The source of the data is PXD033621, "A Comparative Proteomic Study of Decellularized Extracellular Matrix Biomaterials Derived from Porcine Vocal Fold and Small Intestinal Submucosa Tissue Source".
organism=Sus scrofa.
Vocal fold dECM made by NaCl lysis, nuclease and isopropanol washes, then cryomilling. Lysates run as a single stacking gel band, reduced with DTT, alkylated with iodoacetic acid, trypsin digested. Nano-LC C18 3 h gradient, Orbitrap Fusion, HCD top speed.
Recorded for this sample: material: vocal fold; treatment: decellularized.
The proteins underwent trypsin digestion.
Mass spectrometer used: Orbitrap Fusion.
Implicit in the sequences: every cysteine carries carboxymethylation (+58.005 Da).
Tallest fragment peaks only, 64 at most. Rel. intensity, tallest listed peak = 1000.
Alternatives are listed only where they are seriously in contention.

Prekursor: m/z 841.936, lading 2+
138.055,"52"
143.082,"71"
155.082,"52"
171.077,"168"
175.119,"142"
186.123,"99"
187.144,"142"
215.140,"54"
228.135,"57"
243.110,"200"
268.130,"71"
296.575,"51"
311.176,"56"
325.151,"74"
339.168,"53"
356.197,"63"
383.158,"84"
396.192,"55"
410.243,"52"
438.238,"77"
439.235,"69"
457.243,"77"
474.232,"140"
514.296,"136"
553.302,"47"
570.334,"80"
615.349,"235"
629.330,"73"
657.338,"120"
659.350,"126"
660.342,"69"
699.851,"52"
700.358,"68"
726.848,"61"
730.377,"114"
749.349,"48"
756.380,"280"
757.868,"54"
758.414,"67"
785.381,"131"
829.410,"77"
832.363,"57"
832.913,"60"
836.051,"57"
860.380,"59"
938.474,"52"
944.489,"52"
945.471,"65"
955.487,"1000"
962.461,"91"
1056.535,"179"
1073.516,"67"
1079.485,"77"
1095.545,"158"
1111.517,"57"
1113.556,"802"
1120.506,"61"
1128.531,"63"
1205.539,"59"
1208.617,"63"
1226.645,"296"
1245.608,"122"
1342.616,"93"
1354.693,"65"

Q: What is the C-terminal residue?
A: Arginine, i.e. R.

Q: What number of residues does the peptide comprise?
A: 15 amino acid residues.

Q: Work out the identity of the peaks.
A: {"y1": 175.119, "a2": 187.144, "b2": 215.140, "internal LN": 228.135, "internal NQ": 243.110, "b3-H2O": 311.176, "internal LNQ": 356.197, "b4-H2O": 439.235, "b4": 457.243, "y4": 514.296, "b5-NH3": 553.302, "y5": 615.349, "y6": 730.377, "y8": 955.487, "y9": 1056.535, "y10-H2O": 1095.545, "y10": 1113.556, "y11": 1226.645, "y12": 1354.693}

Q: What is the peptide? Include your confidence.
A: TLNQLGTPQDTPELR (confidence 99%)

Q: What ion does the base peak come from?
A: The peak at m/z 955.487 is assigned to y8, which represents the last 8 residues (PQDTPELR), charge 1+.

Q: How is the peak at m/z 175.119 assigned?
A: Peak at m/z 175.119, assigned y1: the last residue (R), charge 1+.